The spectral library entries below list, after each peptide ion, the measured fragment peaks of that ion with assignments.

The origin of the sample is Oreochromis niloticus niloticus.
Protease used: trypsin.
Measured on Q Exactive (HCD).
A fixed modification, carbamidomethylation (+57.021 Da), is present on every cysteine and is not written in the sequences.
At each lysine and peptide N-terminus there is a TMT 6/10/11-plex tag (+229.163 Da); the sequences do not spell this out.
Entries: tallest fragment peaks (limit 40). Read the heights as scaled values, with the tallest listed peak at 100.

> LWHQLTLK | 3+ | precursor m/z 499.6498
BEGIN PEAKS
101.0712 = 60 "imm Q"
110.0714 = 67 "imm H"
120.0809 = 14
159.0918 = 8 "imm W"
186.1530 = 7
187.1441 = 7
188.1599 = 7
196.1445 = 6
197.1288 = 7
214.1552 = 7
222.1023 = 22
230.1699 = 86 "intact tag"
234.1022 = 7
237.1671 = 6
248.1806 = 16
311.1884 = 18
315.2592 = 12 "a1"
319.7021 = 100
333.6993 = 18 "b3++"
342.2128 = 44
343.2540 = 35 "b1"
376.2754 = 73 "y1"
377.2392 = 10
383.7312 = 9
397.7287 = 46 "b4++"
417.3029 = 9
431.7603 = 13
473.3286 = 33
489.3596 = 32 "y2"
495.7884 = 7 "b6-H2O++"
501.3395 = 6 "a2"
529.3332 = 40 "b2"
590.4071 = 47 "y3"
620.3973 = 18
638.3974 = 16 "a3"
666.3923 = 40 "b3"
703.4899 = 18 "y4"
727.3835 = 15
841.5110 = 6
895.4760 = 9
END PEAKS
Assignment confidence: 0.99

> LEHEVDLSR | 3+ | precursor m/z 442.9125
BEGIN PEAKS
102.0555 = 20 "imm E"
110.0718 = 100 "imm H"
112.0874 = 4 "imm R-NH3"
116.0711 = 3
136.0762 = 3
156.0771 = 2
158.0927 = 6 "y1-NH3"
175.1194 = 16 "y1"
183.1132 = 5 "int LS-H2O"
201.1238 = 7 "int LS"
211.1084 = 2 "int EV-H2O"
229.1184 = 2 "int EV"
230.1705 = 16 "intact tag"
233.1551 = 3
245.1248 = 8 "y2-NH3"
262.1515 = 6 "y2"
267.1095 = 2 "int EH"
282.1790 = 3
291.1845 = 10
305.1820 = 25 "b3++"
315.2598 = 5 "a1"
326.1352 = 2
343.2550 = 12 "b1"
344.2130 = 2
355.7062 = 4
358.2101 = 2 "y3-NH3"
369.7033 = 10 "b4++"
375.2357 = 23 "y3"
376.2762 = 6
436.9092 = 3 "prec-H2O+++"
472.2979 = 52 "b2"
476.7525 = 4 "b6++"
490.2630 = 19 "y4"
539.3400 = 3
562.2845 = 2
581.3643 = 3 "a3"
589.3318 = 16 "y5"
609.3575 = 11 "b3"
700.3675 = 3 "y6-H2O"
718.3748 = 9 "y6"
END PEAKS
Assignment confidence: 0.99

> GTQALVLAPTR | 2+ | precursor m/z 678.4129
BEGIN PEAKS
101.0711 = 5 "imm Q"
110.0714 = 35
112.0869 = 7 "imm R-NH3"
116.0706 = 5
120.0808 = 18
136.0756 = 19
158.0921 = 8 "y1-NH3"
173.1494 = 9
175.1189 = 42 "y1"
175.1560 = 5
176.1595 = 8
186.1529 = 7
188.1596 = 13
230.1699 = 100 "intact tag"
248.1804 = 77
287.1915 = 8 "b1"
331.2175 = 11
356.1924 = 13 "y3-NH3"
376.2753 = 29
400.2469 = 5
416.2708 = 6
473.3285 = 11
479.2720 = 19
489.3599 = 8
490.2361 = 6
492.7867 = 6
501.3225 = 8
515.3379 = 15
521.7816 = 7
587.3323 = 8 "b4"
614.4068 = 7
669.9064 = 6 "prec-NH3++"
700.4204 = 10 "b5"
799.4861 = 14 "b6"
912.5730 = 5 "b7"
927.5319 = 6
1198.6746 = 11
1199.6846 = 14
1200.6965 = 14
1201.7025 = 16
END PEAKS
Assignment confidence: 0.99

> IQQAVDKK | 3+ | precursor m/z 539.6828
BEGIN PEAKS
101.0715 = 7 "imm Q"
110.0717 = 14
136.0759 = 15
141.1025 = 48
155.0817 = 17
156.0770 = 7
169.0975 = 41
188.1600 = 8
226.1189 = 40
230.1705 = 100 "intact tag"
315.2599 = 17 "a1"
343.2547 = 23 "b1"
361.1877 = 22
367.2710 = 43 "y2++"
376.2764 = 60 "y1"
389.1824 = 9
433.1727 = 20
471.3138 = 10 "b2"
475.3453 = 51
503.7929 = 10
504.2102 = 51
574.4135 = 31
576.4100 = 8
599.3729 = 8 "b3"
603.2790 = 7
629.3853 = 12 "y7-NH3++"
637.8969 = 17 "y7++"
670.4097 = 7 "b4"
689.4413 = 29
694.4393 = 13
721.4457 = 7
721.9462 = 8
722.9494 = 8
729.9573 = 33
730.4583 = 76
852.5044 = 9
884.5061 = 19 "b6"
909.5273 = 16
1302.7865 = 9
1306.8022 = 7
END PEAKS
Assignment confidence: 0.99

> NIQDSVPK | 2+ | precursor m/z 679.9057
BEGIN PEAKS
110.0714 = 11
116.0707 = 3
136.0757 = 11
158.0922 = 5
173.1494 = 5
175.1189 = 15
175.1566 = 4
176.1594 = 6
186.1531 = 4
188.1596 = 8
230.1699 = 100 "intact tag"
248.1805 = 25
301.2082 = 4
315.2592 = 11
343.2537 = 15
344.2129 = 13 "b1"
376.2757 = 20 "y1"
429.2680 = 3
429.3044 = 3 "a2"
445.2630 = 4
447.3111 = 5
457.2965 = 5 "b2"
473.3284 = 27 "y2"
507.3177 = 4
572.3239 = 8
657.9208 = 4
659.4276 = 6 "y4"
671.3955 = 7 "prec-NH3++"
688.4199 = 6
700.3820 = 11 "b4"
787.4185 = 6 "b5"
886.4924 = 6
913.5215 = 3
1014.4714 = 3
1015.4782 = 4
1199.5881 = 9
1200.6067 = 7
1201.7102 = 3
1203.7185 = 4
1204.6967 = 4
END PEAKS
Assignment confidence: 0.99

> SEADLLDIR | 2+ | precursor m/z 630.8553
BEGIN PEAKS
108.1675 = 1
110.0718 = 4
112.0874 = 2 "imm R-NH3"
115.0871 = 2
116.0710 = 2
120.0811 = 1
156.1135 = 4
158.0927 = 5 "y1-NH3"
173.1500 = 2
175.1194 = 25 "y1"
176.1598 = 1
188.1601 = 2
201.1239 = 3 "int DL-CO"
229.1186 = 2 "int DL"
230.1706 = 22 "intact tag"
248.1813 = 1
271.1770 = 6 "y2-NH3"
288.2037 = 100 "y2"
317.2028 = 4 "b1"
343.2549 = 2
345.1976 = 2
355.2145 = 2
376.2764 = 6
386.2048 = 1 "y3-NH3"
418.2506 = 3 "a2"
444.3024 = 1
446.2460 = 6 "b2"
463.3087 = 3
473.3298 = 1
517.2836 = 3 "b3"
590.4101 = 2
672.4162 = 2
705.4338 = 1
745.3950 = 9 "b5"
858.4799 = 4 "b6"
973.5062 = 29 "b7"
1031.5386 = 2
1103.5767 = 3
1104.5775 = 4
1105.5811 = 5
END PEAKS
Assignment confidence: 0.99